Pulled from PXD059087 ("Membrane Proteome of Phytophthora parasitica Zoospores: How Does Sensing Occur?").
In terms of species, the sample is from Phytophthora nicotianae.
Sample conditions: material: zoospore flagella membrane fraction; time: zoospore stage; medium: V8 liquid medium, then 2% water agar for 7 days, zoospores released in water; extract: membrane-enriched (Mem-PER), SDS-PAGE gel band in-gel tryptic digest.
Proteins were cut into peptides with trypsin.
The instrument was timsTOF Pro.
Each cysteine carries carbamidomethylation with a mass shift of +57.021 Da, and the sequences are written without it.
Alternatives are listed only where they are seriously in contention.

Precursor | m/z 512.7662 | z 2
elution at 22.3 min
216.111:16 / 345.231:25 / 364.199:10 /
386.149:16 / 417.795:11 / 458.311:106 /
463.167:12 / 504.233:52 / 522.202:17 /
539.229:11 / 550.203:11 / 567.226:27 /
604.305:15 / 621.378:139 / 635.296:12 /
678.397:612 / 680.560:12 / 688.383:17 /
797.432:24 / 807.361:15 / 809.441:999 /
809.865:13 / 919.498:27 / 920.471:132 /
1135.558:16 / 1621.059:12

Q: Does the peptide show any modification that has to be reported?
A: No, nothing to report.

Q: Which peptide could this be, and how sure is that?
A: SQMGYILGR
Confidence in the match: 0.99
Could also be: none in contention

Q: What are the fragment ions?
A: {"345.231": "y(3)+", "386.149": "b(4)-H2O+", "458.311": "y(4)+", "539.229": "a(5)+", "550.203": "b(5)-NH3+", "567.226": "b(5)+", "621.378": "y(5)+", "678.397": "y(6)+", "809.441": "y(7)+", "920.471": "y(8)-NH3+"}

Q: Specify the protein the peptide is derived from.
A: 26S proteasome non-ATPase regulatory subunit 2 (AM587_10011045, A0A0W8C925), residues 297 to 305; number of other genes with the same peptide: 3.